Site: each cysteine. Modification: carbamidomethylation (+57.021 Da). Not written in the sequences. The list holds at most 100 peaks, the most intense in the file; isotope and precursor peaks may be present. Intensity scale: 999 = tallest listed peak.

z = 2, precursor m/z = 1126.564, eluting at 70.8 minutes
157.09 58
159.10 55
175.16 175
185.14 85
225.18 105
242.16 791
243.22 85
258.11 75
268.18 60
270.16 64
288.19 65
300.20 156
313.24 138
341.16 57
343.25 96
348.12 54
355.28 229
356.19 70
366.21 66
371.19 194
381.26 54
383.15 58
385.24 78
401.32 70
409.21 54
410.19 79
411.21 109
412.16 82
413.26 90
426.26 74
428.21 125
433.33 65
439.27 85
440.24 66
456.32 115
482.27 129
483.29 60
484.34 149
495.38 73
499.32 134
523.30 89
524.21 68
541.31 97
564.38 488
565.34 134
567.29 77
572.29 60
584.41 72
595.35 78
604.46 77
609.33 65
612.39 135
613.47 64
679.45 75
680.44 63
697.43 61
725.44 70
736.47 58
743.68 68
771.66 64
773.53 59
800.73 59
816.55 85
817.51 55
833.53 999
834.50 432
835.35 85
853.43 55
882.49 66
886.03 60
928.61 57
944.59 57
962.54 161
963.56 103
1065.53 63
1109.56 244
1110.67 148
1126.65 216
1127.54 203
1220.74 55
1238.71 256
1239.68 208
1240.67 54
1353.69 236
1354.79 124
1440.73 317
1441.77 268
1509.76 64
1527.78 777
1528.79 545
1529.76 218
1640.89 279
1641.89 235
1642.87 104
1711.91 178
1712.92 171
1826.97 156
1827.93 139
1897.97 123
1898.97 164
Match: LQLADALSSDEFEPGDYIIR
Confidence: very strong, 99%
Modifications: none
Chemical formula: C100H154N24O35
Explained intensity: 69%
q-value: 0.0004
Species: Trypanosoma brucei
Measured neutral mass: 2251.113 Da
Order not shown by the fragments: L1-Q2
Ions assigned:
ion	m/z
y7	833.53
b2	242.16
y13	1527.78
y13 M+1	1528.79
y4	564.38
y7 M+1	834.50
y12	1440.73
y14	1640.89
y12 M+1	1441.77
y10	1238.71
y9	1109.56
y11	1353.69
y14 M+1	1641.89
b3	355.28
y10 M+1	1239.68
y15	1711.91
y1	175.16
y15 M+1	1712.92
y17 M+1	1898.97
y8	962.54
y16	1826.97
y9 M+1	1110.67
y16 M+1	1827.93
b6	612.39
y4 M+1	565.34
y11 M+1	1354.79
y17	1897.97
b2-NH3	225.18
y8 M+1	963.56
b5	541.31
b5-H2O	523.30
y7-NH3	816.55
b6-NH3	595.35
y5	679.45
b4	426.26
a6	584.41
b3 M+1	356.19
b7	725.44
y3	401.32
b9-NH3	882.49
y2	288.19
b6 M+1	613.47
y13-H2O	1509.76
y2-H2O	270.16
a7	697.43
y1-H2O	157.09
y6	736.47
y8-H2O	944.59
y10-H2O	1220.74
y7-NH3 M+1	817.51
b4-NH3	409.21

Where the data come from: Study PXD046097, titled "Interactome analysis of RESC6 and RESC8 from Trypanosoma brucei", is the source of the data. The specimen is from Trypanosoma brucei. Protease for the digest: trypsin. Instrument and fragmentation method: Orbitrap Fusion Lumos, HCD. Low-resolution MS/MS; allow 0.5 m/z on fragment masses.